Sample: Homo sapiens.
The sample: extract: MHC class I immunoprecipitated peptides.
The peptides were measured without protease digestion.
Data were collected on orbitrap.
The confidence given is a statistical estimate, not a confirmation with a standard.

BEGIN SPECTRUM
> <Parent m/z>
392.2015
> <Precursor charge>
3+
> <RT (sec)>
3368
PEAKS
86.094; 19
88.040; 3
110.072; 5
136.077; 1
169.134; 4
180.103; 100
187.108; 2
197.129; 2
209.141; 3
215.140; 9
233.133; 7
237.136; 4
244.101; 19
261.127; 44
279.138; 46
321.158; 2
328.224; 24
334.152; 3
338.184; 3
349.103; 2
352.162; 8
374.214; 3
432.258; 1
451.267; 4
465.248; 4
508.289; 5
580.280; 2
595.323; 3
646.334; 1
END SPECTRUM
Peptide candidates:
  HVDLDSGLRY: very strong
Modified residues: none | Monoisotopic mass: 1173.5778 Da | Mass error: +4.1 ppm | Intensity explained: 15% | Backbone bonds with an ion: 7 of 9 | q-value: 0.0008 | Measured neutral mass: 1173.583 Da
Peak annotations: 352.162 = b3; 508.289 = y4; 110.072 = imm. H; 465.248 = b4; 451.267 = y3; 237.136 = b2; 334.152 = b6(2+); 595.323 = y5; 338.184 = y2; 88.040 = imm. D; 209.141 = a2; 580.280 = b5; 321.158 = y2-17; 136.077 = imm. Y